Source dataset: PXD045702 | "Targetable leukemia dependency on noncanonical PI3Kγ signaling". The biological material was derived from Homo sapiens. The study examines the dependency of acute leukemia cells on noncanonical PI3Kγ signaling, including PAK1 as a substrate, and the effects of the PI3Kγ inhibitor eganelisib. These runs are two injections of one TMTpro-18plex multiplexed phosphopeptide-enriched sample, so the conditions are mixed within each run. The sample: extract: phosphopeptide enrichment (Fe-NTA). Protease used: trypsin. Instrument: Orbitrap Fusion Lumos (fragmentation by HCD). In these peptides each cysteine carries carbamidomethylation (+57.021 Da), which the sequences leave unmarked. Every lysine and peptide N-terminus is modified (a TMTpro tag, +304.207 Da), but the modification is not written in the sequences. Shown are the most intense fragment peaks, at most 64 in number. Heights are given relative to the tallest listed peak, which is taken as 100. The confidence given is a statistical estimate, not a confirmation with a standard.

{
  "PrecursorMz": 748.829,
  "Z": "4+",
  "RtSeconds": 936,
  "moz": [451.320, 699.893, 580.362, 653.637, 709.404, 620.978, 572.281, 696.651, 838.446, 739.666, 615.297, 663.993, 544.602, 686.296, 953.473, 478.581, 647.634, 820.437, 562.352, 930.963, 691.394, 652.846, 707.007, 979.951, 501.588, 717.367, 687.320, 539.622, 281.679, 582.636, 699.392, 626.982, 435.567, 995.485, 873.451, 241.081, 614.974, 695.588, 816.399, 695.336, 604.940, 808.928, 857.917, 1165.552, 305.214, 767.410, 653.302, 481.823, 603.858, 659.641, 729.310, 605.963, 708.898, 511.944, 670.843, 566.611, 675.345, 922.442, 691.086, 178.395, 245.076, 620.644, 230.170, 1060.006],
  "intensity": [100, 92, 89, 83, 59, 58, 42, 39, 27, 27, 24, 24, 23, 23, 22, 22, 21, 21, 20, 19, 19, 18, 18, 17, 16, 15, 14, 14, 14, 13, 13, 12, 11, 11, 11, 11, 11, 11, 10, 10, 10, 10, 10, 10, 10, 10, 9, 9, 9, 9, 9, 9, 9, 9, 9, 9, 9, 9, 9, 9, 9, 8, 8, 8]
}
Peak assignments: 451.320 is y1, 580.362 is y2, 709.404 is y3, 838.446 is y4, 953.473 is y5, 652.846 is b5(2+), 435.567 is b5(3+), 717.367 is b6(2+), 478.581 is b6(3+), 562.352 is y2-18, 281.679 is y2-18(2+), 691.394 is y3-18, 820.437 is y4-18, 1165.552 is y7-98, 481.823 is b3-98(2+), 603.858 is b5-98(2+), 816.399 is b8-98(2+), 305.214 is cleaved tag
Call: KRS(ph)EDES(ph)ET(ph)EDEEEK - 95%
Modified residues: phosphorylation on S3, phosphorylation on S7 and phosphorylation on T9
Formula: C95[13C]21H192N23[15N]6O55P3
Share of listed intensity explained: 37%
Cleavages seen: 7 of 14
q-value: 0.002
From protein: DNA replication licensing factor MCM3 (MCM3, P25205)
Species: Homo sapiens
Stretches of unproven order: K1-D5, S7-E10